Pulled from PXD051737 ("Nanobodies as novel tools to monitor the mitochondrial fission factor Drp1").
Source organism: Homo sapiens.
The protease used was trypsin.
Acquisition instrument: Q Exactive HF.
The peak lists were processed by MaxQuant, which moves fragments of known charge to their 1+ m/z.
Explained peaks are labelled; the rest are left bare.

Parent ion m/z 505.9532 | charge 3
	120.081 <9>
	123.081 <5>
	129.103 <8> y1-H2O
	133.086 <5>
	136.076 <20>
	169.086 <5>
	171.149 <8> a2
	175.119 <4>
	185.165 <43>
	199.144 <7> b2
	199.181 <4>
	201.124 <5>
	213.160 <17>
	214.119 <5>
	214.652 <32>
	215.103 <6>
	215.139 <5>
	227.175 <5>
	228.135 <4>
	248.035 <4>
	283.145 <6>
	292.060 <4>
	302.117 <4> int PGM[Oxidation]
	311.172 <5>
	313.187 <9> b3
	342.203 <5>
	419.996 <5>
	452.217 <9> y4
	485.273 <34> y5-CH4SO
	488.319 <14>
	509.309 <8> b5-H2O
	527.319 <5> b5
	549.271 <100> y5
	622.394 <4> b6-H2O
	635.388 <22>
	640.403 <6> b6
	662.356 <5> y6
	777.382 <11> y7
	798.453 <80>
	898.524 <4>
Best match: VVNLTLVDLPGM[Oxidation]TK [0.95]
Modifications: oxidation on M12
Formula: C67H118N16O21S
Calculated monoisotopic mass: 1514.8378 Da
Precursor error: -0.0 ppm
Explained intensity: 40%
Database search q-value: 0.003
Protein match: Dynamin-1-like protein (DNM1L, O00429)
Taxon: Homo sapiens
Order not fixed by the main ion series: L4-T5, G11-K14